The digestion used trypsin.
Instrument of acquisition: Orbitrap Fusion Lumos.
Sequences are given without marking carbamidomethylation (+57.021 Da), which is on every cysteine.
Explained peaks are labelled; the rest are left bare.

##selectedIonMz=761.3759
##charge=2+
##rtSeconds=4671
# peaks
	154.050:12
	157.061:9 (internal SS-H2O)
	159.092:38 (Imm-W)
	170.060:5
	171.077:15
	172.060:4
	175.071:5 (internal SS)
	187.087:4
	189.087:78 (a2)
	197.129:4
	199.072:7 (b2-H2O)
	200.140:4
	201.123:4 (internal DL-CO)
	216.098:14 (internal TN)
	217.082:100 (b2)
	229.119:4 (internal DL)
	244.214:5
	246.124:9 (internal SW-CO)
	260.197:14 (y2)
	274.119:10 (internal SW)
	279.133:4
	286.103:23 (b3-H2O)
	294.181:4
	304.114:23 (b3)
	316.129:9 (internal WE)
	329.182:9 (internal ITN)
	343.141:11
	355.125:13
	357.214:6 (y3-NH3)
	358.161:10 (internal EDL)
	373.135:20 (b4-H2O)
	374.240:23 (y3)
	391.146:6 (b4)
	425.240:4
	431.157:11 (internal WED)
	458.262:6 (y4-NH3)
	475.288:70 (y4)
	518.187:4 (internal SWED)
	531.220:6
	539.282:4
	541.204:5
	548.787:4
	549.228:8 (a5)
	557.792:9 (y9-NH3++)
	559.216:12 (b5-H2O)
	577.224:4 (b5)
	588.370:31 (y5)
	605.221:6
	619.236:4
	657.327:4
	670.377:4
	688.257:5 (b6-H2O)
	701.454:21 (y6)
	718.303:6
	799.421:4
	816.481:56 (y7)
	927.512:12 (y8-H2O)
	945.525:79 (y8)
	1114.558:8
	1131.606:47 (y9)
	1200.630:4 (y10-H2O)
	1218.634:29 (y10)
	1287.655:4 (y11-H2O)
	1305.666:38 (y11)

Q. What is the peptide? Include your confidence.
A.
1. SESSWEDLITNIK, 99%

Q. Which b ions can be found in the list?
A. b2, b3, b4 and b5.

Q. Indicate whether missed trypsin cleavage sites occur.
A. There are none.

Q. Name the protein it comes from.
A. Proline--tRNA ligase (EHI_040400, C4M2G9), residues 407 to 419.

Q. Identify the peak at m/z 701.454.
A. Peak m/z 701.454 -> y6: the last 6 residues (LITNIK), charge 1+.